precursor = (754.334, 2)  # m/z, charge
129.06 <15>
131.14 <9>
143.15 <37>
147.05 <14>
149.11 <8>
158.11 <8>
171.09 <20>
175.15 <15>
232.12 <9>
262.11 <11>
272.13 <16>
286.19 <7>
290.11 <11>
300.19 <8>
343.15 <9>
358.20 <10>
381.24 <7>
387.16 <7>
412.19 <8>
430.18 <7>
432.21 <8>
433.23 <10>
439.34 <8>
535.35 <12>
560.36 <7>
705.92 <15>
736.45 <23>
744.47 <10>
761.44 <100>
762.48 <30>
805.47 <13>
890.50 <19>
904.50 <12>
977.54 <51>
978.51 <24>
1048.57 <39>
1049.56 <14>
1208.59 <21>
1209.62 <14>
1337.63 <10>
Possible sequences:
1) GIEC(cam)ASEPEC(cam)ISR, 99%
PTMs: carbamidomethylation on C4 and carbamidomethylation on C10; Calculated monoisotopic mass: 1506.6443 Da; Share of listed intensity explained: 72%; Bond coverage: 9 of 12; Protein: RNA-editing complex protein nuclease, putative KREPB1 (KREPB1, Q4GZ50); Taxon: Trypanosoma brucei; Neutral mass: 1506.653 Da; Order not fixed by the main ion series: G1-I2, P8-E9, C10-I11
What each peak is: 761.44: y(6), 977.54: y(8), 1048.57: y(9), 143.15: a(2), 762.48: y(6) iso1, 978.51: y(8) iso1, 1208.59: y(10), 171.09: b(2), 890.50: y(7), 272.13: a(3), 175.15: y(1), 1049.56: y(9) iso1, 1209.62: y(10) iso1, 535.35: y(4), 262.11: y(2), 1337.63: y(11), 744.47: y(6)-NH3, 358.20: y(3)-NH3, 158.11: y(1)-NH3, 300.19: b(3), 432.21: a(4), 381.24: y(6)(2+)

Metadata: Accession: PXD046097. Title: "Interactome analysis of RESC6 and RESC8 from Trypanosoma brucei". Biological source: Trypanosoma brucei. Sample conditions: strain: procyclic form 29-13; material: mitochondrial extract; extract: streptavidin pulldown of biotinylated proteins; genotype: RESC8-TurboID, RESC14 RNAi. Digestion of the proteins employed trypsin. These are HCD spectra acquired on Orbitrap Fusion Lumos. Expect fragment mass errors of up to 0.5 m/z.